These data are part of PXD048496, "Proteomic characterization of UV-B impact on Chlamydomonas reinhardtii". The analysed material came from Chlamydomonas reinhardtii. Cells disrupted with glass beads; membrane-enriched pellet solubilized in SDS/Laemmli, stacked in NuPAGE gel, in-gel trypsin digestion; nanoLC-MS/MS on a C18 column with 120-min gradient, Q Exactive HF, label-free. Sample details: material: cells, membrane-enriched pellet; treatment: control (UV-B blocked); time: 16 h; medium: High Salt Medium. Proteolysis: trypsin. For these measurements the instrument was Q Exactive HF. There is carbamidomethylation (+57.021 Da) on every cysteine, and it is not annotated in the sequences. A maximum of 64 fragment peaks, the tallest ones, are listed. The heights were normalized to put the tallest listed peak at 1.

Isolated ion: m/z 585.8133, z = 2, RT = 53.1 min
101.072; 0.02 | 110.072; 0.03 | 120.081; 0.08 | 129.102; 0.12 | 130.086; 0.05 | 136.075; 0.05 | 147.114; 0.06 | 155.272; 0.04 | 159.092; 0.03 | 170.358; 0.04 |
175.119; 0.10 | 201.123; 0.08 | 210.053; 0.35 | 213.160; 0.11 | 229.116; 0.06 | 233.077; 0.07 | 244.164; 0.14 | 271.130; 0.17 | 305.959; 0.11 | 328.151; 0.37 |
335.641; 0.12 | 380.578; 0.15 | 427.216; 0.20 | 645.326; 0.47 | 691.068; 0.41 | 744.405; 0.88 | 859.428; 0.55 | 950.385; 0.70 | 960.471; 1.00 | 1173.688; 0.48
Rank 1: (+27.99)-ELGVVCQLPK
Est. probability: 0.90
PTMs: formylation on the N-terminus
Error: +0.5 ppm
Explained intensity: 35%
Cleavages seen: 6 of 9
From protein: Obg-like ATPase 1 (CHLRE_02g104900v5, A8I495)
Position in protein: 281-290
Protein's organism: Chlamydomonas reinhardtii
Precursor neutral mass: 1169.612 Da
Residues the ladder does not order: E1-L2, C6-L8
Labelled peaks:
m/z 744.405: y6
m/z 645.326: y5
m/z 328.151: b3
m/z 427.216: b4
m/z 271.130: b2
m/z 244.164: y2
m/z 129.102: y1-H2O
m/z 147.114: y1
m/z 130.086: y1-NH3
m/z 101.072: immonium Q